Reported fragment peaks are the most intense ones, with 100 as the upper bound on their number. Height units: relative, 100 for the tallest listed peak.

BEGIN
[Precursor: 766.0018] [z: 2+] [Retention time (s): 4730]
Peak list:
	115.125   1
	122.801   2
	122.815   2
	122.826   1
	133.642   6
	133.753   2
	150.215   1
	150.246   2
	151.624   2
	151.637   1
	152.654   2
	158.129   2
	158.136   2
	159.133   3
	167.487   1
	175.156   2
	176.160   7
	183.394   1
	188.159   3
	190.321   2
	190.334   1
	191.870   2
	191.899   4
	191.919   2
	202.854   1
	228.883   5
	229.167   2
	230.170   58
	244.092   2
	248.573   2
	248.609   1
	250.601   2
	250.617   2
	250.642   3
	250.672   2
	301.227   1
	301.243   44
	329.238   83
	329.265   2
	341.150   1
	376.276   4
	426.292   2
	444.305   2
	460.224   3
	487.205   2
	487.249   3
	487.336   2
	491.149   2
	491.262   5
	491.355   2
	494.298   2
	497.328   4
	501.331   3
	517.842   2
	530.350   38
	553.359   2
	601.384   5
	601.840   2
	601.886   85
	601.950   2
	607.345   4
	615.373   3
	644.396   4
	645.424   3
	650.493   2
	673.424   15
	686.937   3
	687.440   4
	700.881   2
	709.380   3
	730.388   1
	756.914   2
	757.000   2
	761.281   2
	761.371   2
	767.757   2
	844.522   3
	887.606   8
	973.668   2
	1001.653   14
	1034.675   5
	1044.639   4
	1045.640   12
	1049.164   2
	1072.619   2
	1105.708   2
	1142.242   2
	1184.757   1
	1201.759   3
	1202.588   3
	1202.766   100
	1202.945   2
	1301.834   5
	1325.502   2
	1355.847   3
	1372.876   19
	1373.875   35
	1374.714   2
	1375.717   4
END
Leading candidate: [+229.1629]-VPAFK[+229.1629]PGK[+229.1629]
Assignment confidence: almost certain
Close rivals: n/a
Modifications: a TMT 6/10/11-plex tag on the N-terminus, a TMT 6/10/11-plex tag on K5 and a TMT 6/10/11-plex tag on K8
Formula: C65[13C]12H126N13[15N]3O15
Matched intensity: 66%
Protein: DNA-binding protein HU (BWR10_06645, A0A2A5L9L1)
Protein positions: 77-84
Protein's organism: Lacticaseibacillus rhamnosus
Neutral mass: 1529.989 Da
Residues the ladder does not order: P6-G7
Fragment ions:
- 1202.766: y_7
- 601.886: y_7^2
- 329.238: b_1
- 230.170: cleaved tag
- 301.243: a_1
- 530.350: y_3
- 673.424: int. PAFK[+229.1629]
- 1001.653: b_5
- 887.606: y_4
- 1034.675: y_5
- 644.396: b_4
- 376.276: y_1
- 497.328: b_3
- 501.331: b_5^2
- 1105.708: y_6
- 553.359: y_6^2
- 444.305: y_4^2
- 517.842: y_5^2
- 757.000: parent-18^2
- 426.292: b_2

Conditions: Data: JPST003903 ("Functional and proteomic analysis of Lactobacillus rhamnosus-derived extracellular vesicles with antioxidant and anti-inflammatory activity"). Species of origin: Lacticaseibacillus rhamnosus. Sample conditions: strain: BS-Pro-8 (KCTC 15876BP); material: bacterial vesicles (extracellular vesicles and cell-derived vesicles, pooled); method: TMT 6-plex, nano-LC C18, Orbitrap Exploris 480; tmt channels: extracellular vesicles and cell-derived vesicles. Digestion enzyme: trypsin. The fragments were produced by HCD.